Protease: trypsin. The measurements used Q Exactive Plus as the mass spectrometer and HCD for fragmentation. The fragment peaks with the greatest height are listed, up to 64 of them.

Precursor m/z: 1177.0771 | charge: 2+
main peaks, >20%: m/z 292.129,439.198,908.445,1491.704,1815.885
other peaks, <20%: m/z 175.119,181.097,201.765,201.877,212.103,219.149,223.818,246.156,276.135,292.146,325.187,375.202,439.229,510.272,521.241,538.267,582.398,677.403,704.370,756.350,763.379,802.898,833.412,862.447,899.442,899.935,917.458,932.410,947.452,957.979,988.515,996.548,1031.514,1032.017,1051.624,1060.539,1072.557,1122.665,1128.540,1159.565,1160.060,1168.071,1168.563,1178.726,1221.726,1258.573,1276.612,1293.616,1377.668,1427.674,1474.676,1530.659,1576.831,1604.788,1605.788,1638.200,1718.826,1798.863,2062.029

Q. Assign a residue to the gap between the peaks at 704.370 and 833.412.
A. The gap amounts to 129.042; the matching residue is glutamate (E) at residue mass 129.043.

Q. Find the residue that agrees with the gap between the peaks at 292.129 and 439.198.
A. Observed difference: 147.069. Matching residue: phenylalanine (F). Residue mass: 147.068.

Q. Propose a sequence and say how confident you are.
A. YQFVPNINTTDLNENSEKAR (confidence 99%)

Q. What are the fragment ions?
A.
y1: 175.12
y2: 246.16
y6: 704.37
y7: 833.41
y8: 947.45
y9: 1060.54
y11: 1276.61
y12: 1377.67
y13: 1491.70
y14: 1604.79
y14 2+: 802.90
y15: 1718.83
y16: 1815.89
y16 2+: 908.45
y17 2+: 957.98
y18: 2062.03
y18 2+: 1031.51
b2: 292.13
b3: 439.20
b4: 538.27
b7: 862.45
b11: 1293.62
y13-NH3: 1474.68
y16-NH3: 1798.86
y16-H2O 2+: 899.44
y16-NH3 2+: 899.94
b4-NH3: 521.24
a4: 510.27
precursor-H2O 2+: 1168.07
precursor-NH3 2+: 1168.56
int(PN): 212.10
int(QF): 276.14
int(PNI): 325.19
int(QFV): 375.20
int(PNIN): 439.23
y18 2+ iso1: 1032.02
y14 iso1: 1605.79

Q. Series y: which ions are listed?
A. y1, y2, y6, y7, y8, y9, y11, y12, y13, y14, y15, y16, y17 and y18.

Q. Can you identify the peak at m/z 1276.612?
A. m/z 1276.612 is y11: the last 11 residues (TDLNENSEKAR), charge 1+.

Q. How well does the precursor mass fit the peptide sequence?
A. The theoretical value, m/z 1177.0746, yields a relative error of +2.1 ppm.